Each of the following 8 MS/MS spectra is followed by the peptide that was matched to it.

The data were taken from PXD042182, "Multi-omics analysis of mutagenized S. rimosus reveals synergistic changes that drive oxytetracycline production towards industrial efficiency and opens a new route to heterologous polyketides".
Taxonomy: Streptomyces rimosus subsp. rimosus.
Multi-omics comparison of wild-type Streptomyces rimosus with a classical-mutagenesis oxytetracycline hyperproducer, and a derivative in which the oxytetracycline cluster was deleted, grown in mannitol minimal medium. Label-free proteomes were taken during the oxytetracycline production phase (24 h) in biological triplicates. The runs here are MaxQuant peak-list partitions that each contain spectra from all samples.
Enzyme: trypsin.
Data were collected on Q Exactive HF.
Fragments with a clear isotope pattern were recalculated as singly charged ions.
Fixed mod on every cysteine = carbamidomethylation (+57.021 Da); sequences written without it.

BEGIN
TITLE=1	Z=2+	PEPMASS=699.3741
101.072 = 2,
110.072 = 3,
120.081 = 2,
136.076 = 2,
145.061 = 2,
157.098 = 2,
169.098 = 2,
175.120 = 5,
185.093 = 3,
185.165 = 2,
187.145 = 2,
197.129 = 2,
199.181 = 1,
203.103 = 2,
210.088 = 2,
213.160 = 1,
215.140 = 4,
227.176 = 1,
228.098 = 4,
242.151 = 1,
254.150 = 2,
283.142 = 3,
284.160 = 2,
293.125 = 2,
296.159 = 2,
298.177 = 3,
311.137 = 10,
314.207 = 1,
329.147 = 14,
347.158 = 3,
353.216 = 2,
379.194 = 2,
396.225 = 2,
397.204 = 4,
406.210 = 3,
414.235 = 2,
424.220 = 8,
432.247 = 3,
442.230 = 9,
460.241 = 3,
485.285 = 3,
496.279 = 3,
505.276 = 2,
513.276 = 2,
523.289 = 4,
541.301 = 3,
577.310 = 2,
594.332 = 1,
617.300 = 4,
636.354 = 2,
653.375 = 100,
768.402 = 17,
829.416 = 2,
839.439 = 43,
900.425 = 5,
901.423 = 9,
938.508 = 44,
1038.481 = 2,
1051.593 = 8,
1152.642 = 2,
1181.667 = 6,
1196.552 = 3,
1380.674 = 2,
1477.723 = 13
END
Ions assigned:
| m/z | ion |
|---|---|
| 145.06 | b2 |
| 169.10 | int PA |
| 175.12 | y1 |
| 185.09 | int TT-H2O |
| 185.17 | int LV-CO |
| 187.15 | int TL-CO |
| 197.13 | int PV |
| 203.10 | int TT |
| 213.16 | int LV |
| 215.14 | int TL |
| 228.10 | b3-H2O |
| 254.15 | int GPV |
| 283.14 | int PAGG |
| 314.21 | int TLV |
| 329.15 | b4-H2O |
| 347.16 | b4 |
| 432.25 | a5 |
| 442.23 | b5-H2O |
| 460.24 | b5 |
| 485.29 | y5 |
| 541.30 | b6-H2O |
| 636.35 | y7-NH3 |
| 653.38 | y7 |
| 768.40 | y8 |
| 839.44 | y9 |
| 938.51 | y10 |
| 1051.59 | y11 |
| 1152.64 | y12 |
What it could be:
1. GSTTLVADPAGGPVR [high, 99%]
Modifications: none | Chemical formula: C59H100N18O21 | Precursor error: +1.9 ppm | Backbone bonds with an ion: 9 of 14 | Protein: Bifunctional NAD(P)H-hydrate repair enzyme (nnr, A0ABY3Z4M9)

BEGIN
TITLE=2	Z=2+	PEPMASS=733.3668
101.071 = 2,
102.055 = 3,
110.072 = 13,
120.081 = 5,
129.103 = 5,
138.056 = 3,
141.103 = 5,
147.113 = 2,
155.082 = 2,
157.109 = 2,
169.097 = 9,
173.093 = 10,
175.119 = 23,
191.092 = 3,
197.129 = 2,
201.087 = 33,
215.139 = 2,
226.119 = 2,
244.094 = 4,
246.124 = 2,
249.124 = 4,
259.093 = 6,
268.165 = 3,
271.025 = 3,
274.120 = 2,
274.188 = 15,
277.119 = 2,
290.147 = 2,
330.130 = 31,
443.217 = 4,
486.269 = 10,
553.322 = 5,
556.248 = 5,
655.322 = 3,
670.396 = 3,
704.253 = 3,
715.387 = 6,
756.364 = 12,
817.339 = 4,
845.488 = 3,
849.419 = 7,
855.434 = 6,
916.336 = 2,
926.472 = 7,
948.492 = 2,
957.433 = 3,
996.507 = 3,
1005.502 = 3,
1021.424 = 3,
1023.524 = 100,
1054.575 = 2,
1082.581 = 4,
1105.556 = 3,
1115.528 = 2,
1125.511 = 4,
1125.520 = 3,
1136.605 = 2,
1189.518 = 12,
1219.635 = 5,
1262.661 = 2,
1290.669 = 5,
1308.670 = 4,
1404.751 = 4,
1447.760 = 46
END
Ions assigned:
| m/z | ion |
|---|---|
| 102.06 | E immonium |
| 110.07 | H immonium |
| 141.10 | int PA-CO |
| 157.11 | y1-H2O |
| 169.10 | int PA |
| 173.09 | a2 |
| 175.12 | y1 |
| 201.09 | b2 |
| 259.09 | int EE |
| 268.17 | int PAV |
| 290.15 | y2 |
| 330.13 | b3 |
| 443.22 | b4 |
| 556.25 | y4 |
| 655.32 | y5 |
| 756.36 | y6 |
| 855.43 | y7 |
| 926.47 | y8 |
| 1023.52 | y9 |
| 1136.61 | y10 |
What it could be:
1. AEELPAVTVHEDR [high, 99%]
Modifications: none | Chemical formula: C62H100N18O23 | Precursor error: -1.2 ppm | Backbone bonds with an ion: 10 of 12 | Protein: Polyketide cyclase / dehydrase and lipid transport (SRIMR7_38455, A0ABY3ZCZ0)

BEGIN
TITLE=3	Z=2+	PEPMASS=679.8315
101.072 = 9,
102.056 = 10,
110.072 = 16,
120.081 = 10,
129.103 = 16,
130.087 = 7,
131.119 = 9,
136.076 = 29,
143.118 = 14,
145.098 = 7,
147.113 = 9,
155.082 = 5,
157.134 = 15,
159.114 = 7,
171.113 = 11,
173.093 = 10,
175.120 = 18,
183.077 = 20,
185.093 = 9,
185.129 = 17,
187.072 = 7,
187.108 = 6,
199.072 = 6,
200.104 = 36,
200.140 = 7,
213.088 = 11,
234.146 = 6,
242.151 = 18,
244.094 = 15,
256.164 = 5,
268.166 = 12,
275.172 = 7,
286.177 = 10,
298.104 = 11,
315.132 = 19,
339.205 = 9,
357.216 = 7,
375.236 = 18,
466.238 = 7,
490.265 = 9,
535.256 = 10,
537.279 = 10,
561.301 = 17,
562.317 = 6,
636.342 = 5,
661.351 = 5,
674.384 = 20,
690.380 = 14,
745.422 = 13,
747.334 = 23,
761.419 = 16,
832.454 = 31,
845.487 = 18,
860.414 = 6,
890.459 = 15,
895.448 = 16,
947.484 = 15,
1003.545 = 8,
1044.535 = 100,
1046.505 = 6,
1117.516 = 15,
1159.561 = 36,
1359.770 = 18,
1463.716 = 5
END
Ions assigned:
| m/z | ion |
|---|---|
| 101.07 | Q immonium |
| 157.13 | int AL-CO |
| 175.12 | y1 |
| 183.08 | b2-NH3 |
| 185.09 | int DP-CO |
| 185.13 | int AL |
| 187.07 | int AD |
| 200.10 | b2 |
| 213.09 | int DP |
| 244.09 | int QD |
| 256.16 | int ALA |
| 298.10 | b3-NH3 |
| 315.13 | b3 |
| 375.24 | y3 |
| 490.27 | y4 |
| 561.30 | y5 |
| 674.38 | y6 |
| 745.42 | y7 |
| 832.45 | y8 |
| 947.48 | y9 |
| 1044.54 | y10 |
| 1159.56 | y11 |
What it could be:
1. AQDPDSALADISR [high, 99%]
Modifications: none | Chemical formula: C55H91N17O23 | Precursor error: +0.8 ppm | Backbone bonds with an ion: 10 of 12 | Protein: Hypoxic response protein 1 (hrp2, A0ABY3YVW2)

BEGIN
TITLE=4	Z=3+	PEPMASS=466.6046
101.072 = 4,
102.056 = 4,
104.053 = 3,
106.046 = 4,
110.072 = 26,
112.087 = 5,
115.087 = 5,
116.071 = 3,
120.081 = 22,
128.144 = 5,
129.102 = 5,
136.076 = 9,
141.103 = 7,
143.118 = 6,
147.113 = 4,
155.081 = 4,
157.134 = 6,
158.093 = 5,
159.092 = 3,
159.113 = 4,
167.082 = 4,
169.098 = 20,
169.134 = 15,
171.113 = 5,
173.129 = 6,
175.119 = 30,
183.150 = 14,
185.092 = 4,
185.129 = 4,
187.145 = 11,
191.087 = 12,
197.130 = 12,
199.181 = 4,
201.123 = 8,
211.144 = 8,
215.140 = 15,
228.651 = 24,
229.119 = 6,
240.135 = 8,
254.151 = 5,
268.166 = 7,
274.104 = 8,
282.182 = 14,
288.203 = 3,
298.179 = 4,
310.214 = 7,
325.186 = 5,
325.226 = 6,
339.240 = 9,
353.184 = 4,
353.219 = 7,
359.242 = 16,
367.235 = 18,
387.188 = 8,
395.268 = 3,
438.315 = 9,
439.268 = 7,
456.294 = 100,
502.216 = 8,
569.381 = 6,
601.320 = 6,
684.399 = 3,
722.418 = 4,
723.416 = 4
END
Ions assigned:
| m/z | ion |
|---|---|
| 112.09 | R-NH3 immonium |
| 158.09 | y1-NH3 |
| 175.12 | y1 |
| 187.15 | a2 |
| 197.13 | b2-H2O |
| 215.14 | b2 |
| 228.65 | y4++ |
| 274.10 | int TGD |
| 282.18 | int IPA |
| 288.20 | y2 |
| 310.21 | b3-H2O |
| 359.24 | y3 |
| 387.19 | int LTGD |
| 395.27 | int IPAL |
| 439.27 | y4-NH3 |
| 456.29 | y4 |
| 569.38 | y5 |
| 601.32 | b6 |
What it could be:
1. ITLTGDLDIPALR [high, 99%]
Modifications: none | Chemical formula: C62H108N16O20 | Precursor error: -0.4 ppm | Backbone bonds with an ion: 7 of 12 | Protein: Linear gramicidin synthase subunit B (lgrB1, A0ABY3YSQ8)

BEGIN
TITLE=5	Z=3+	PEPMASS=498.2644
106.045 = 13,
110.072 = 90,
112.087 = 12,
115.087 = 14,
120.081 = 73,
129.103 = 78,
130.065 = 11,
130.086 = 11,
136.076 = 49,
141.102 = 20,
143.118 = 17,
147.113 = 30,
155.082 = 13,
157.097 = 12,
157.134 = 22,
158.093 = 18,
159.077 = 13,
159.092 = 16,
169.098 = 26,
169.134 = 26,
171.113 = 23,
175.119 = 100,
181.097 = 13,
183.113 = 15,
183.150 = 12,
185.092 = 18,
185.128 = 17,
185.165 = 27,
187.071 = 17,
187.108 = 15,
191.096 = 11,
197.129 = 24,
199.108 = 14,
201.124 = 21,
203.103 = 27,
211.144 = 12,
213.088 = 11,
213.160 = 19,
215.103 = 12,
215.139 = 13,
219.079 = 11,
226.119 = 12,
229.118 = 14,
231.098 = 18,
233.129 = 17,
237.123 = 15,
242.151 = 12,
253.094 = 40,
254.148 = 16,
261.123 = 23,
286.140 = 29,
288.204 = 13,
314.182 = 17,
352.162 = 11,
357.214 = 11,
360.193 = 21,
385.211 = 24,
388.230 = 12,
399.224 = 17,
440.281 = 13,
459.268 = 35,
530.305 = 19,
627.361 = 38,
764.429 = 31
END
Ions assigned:
| m/z | ion |
|---|---|
| 112.09 | R-NH3 immonium |
| 136.08 | Y immonium |
| 158.09 | y1-NH3 |
| 175.12 | y1 |
| 237.12 | a2 |
| 314.18 | y7++ |
| 360.19 | int PYV |
| 388.23 | y4 |
| 459.27 | y5 |
| 530.31 | y6 |
| 627.36 | y7 |
What it could be:
1. YTPYVIEPAAGVGR [fairly high, 90%]
Modifications: none | Chemical formula: C69H105N17O20 | Precursor error: -0.5 ppm | Backbone bonds with an ion: 5 of 13 | Protein: Glycine--tRNA ligase (glyQS, A0ABY3Z8X4)

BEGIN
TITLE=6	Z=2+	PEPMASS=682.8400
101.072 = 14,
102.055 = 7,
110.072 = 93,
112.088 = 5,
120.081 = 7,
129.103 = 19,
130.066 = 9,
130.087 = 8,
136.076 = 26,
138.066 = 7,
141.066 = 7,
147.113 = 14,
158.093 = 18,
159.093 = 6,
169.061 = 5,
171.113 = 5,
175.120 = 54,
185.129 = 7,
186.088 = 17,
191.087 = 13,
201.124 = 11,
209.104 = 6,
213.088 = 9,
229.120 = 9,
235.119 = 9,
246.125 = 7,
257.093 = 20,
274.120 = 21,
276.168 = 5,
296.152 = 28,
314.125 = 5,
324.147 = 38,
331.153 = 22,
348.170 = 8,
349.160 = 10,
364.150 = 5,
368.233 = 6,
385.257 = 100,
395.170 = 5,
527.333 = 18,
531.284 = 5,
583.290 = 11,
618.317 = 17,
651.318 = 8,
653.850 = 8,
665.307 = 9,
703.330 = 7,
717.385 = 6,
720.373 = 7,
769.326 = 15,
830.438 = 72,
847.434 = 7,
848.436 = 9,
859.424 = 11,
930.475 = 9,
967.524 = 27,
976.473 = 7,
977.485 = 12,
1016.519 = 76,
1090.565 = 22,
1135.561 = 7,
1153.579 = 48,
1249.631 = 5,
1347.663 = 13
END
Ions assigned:
| m/z | ion |
|---|---|
| 110.07 | H immonium |
| 112.09 | R-NH3 immonium |
| 158.09 | y1-NH3 |
| 159.09 | W immonium |
| 175.12 | y1 |
| 213.09 | int DP |
| 235.12 | int PH |
| 246.13 | int WS-CO |
| 274.12 | int WS |
| 296.15 | int HW-CO |
| 324.15 | int HW |
| 331.15 | b3-H2O |
| 349.16 | b3 |
| 368.23 | y3-NH3 |
| 385.26 | y3 |
| 830.44 | y8 |
| 1016.52 | y9 |
| 1135.56 | y10-H2O |
| 1153.58 | y10 |
What it could be:
1. NPHWSAATDPLR [fairly high, 90%]
Modifications: none | Chemical formula: C60H89N19O18 | Precursor error: +1.6 ppm | Backbone bonds with an ion: 5 of 11 | Protein: D,D-dipeptide-binding periplasmic protein DdpA (ddpA1, A0ABY3YYQ5)

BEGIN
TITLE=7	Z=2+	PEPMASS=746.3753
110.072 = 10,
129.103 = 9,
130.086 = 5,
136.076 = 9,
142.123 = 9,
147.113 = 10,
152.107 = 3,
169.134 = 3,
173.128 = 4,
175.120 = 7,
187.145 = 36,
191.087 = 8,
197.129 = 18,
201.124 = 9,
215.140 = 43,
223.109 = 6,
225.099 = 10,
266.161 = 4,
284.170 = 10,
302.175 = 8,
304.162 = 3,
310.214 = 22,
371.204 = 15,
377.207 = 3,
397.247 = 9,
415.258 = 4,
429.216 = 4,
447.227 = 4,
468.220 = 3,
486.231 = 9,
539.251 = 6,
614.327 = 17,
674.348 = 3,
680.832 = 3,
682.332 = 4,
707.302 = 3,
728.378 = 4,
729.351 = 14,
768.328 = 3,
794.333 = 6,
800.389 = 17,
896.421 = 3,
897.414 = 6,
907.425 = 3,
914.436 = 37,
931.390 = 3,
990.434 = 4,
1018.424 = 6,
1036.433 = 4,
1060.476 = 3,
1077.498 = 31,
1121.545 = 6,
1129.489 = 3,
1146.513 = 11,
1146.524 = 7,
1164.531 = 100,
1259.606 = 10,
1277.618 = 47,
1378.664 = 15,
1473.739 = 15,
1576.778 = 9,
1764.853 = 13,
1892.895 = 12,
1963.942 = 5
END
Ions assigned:
| m/z | ion |
|---|---|
| 110.07 | H immonium |
| 129.10 | y1-H2O |
| 130.09 | y1-NH3 |
| 136.08 | Y immonium |
| 147.11 | y1 |
| 173.13 | int IS-CO |
| 187.15 | a2 |
| 197.13 | b2-H2O |
| 201.12 | int IS |
| 215.14 | b2 |
| 225.10 | int SH |
| 266.16 | y2-H2O |
| 284.17 | y2 |
| 310.21 | b3-H2O |
| 371.20 | y3 |
| 397.25 | b4-H2O |
| 415.26 | b4 |
| 468.22 | y4-H2O |
| 486.23 | y4 |
| 539.25 | y9++ |
| 614.33 | y5 |
| 674.35 | b6-H2O |
| 680.83 | y12-H2O++ |
| 729.35 | y6 |
| 800.39 | y7 |
| 896.42 | y8-H2O |
| 897.41 | y8-NH3 |
| 914.44 | y8 |
| 1060.48 | y9-NH3 |
| 1077.50 | y9 |
| 1121.55 | b10 |
| 1146.51 | y10-H2O |
| 1164.53 | y10 |
| 1259.61 | y11-H2O |
| 1277.62 | y11 |
| 1378.66 | y12 |
What it could be:
1. LTISYNADKDSHK [high, 99%]
Modifications: none | Chemical formula: C64H102N18O23 | Precursor error: -0.3 ppm | Backbone bonds with an ion: 12 of 12 | Protein: Oligopeptide-binding protein OppA (oppA2, A0ABY3YZP0)

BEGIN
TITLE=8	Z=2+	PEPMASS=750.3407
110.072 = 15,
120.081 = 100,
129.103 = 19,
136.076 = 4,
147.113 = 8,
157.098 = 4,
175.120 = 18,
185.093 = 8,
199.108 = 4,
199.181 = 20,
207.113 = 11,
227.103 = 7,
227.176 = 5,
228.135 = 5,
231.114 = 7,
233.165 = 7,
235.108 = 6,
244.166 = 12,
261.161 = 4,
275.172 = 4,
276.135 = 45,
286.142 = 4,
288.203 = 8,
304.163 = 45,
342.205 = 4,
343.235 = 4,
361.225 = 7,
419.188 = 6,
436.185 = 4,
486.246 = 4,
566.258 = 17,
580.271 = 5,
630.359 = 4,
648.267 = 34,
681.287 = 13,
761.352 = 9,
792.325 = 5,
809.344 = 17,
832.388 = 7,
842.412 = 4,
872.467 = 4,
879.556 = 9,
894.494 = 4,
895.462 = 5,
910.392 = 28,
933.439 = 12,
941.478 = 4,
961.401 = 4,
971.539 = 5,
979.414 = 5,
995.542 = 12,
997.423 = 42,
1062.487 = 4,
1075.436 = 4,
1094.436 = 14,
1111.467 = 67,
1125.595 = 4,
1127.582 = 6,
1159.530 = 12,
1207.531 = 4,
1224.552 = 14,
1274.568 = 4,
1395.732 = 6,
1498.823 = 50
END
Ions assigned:
| m/z | ion |
|---|---|
| 120.08 | F immonium |
| 175.12 | y1 |
| 228.14 | int LN |
| 233.17 | int FL-CO |
| 261.16 | int FL |
| 276.14 | b3 |
| 304.16 | y2 |
| 419.19 | y3 |
| 566.26 | y4 |
| 681.29 | y5 |
| 792.33 | y6-NH3 |
| 809.34 | y6 |
| 910.39 | y7 |
| 979.41 | y8-H2O |
| 997.42 | y8 |
| 1094.44 | y9-NH3 |
| 1111.47 | y9 |
| 1207.53 | y10-NH3 |
| 1224.55 | y10 |
What it could be:
1. AGFLNSTQDFDER [high, 99%]
Modifications: none | Chemical formula: C64H94N18O24 | Precursor error: -1.3 ppm | Backbone bonds with an ion: 10 of 12 | Protein: DNA helicase RecQ (recQ2, A0ABY3Z6E7)